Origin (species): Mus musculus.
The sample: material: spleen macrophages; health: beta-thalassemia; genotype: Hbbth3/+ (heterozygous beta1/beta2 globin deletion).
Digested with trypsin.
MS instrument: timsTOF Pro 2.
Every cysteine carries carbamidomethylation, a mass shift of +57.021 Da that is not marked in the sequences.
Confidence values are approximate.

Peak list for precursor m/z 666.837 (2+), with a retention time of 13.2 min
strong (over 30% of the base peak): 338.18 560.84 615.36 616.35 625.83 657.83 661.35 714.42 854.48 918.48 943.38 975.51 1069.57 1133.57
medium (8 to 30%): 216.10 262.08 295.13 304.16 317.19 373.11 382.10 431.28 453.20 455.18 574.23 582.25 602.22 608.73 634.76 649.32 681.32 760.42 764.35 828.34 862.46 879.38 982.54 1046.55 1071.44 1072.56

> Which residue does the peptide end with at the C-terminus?
R = arginine.

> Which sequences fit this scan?
QASQGM(+15.99)VGQLAAR - confident, 99%

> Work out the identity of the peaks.
615.36,y6
854.48,y9-CH4SO
918.48,y9
657.83,p-H2O^2
714.42,y7
1069.57,y11-CH4SO
1133.57,y11
1046.55,y10
317.19,y3
602.22,b6-NH3
982.54,y10-CH4SO
Further peaks fit a co-eluting peptide: NM(+15.99)QDM(+15.99)VEDYR [z=2] - y2 338.18, y3 453.20, y4 582.25, y5 681.32, y7 943.38, y8 1071.44